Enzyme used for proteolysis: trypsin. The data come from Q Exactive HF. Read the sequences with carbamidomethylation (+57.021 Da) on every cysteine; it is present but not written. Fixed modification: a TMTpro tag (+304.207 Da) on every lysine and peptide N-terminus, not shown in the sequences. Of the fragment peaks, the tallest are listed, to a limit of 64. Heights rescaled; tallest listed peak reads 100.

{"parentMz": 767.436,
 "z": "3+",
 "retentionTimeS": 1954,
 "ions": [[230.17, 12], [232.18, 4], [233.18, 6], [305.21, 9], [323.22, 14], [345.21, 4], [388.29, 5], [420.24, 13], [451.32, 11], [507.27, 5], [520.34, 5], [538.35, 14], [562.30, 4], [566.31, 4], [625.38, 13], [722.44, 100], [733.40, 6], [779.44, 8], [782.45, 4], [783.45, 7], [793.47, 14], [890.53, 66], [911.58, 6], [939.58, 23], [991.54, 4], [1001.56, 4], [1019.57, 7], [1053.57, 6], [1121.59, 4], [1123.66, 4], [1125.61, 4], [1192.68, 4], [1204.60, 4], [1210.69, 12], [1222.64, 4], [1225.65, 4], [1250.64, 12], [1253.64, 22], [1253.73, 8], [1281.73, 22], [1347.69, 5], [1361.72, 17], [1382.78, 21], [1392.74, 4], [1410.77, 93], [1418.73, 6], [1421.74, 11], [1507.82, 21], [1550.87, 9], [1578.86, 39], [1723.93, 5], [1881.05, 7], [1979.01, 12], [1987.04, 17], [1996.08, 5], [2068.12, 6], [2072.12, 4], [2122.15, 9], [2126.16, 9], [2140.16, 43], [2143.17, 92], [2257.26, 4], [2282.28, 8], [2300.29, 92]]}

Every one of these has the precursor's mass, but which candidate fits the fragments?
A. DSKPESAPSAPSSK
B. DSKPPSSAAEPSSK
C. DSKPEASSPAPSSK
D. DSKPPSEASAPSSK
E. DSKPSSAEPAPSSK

Answer: E, DSKPSSAEPAPSSK.

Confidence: very high
Assigned peaks:
722.44 → y4
1410.77 → b8
2300.29 → p
890.53 → y6
1578.86 → b10
939.58 → b3
1281.73 → b7
1382.78 → a8
1507.82 → b9
1361.72 → y11
793.47 → y5
538.35 → y2
420.24 → b1
625.38 → y3
1210.69 → b6
451.32 → y1
305.21 → tag ion
1550.87 → a10
1253.73 → a7
1881.05 → y13
1019.57 → y7
911.58 → a3
507.27 → b2
520.34 → y2-H2O
1192.68 → b6-H2O
1001.56 → y7-H2O
1123.66 → b5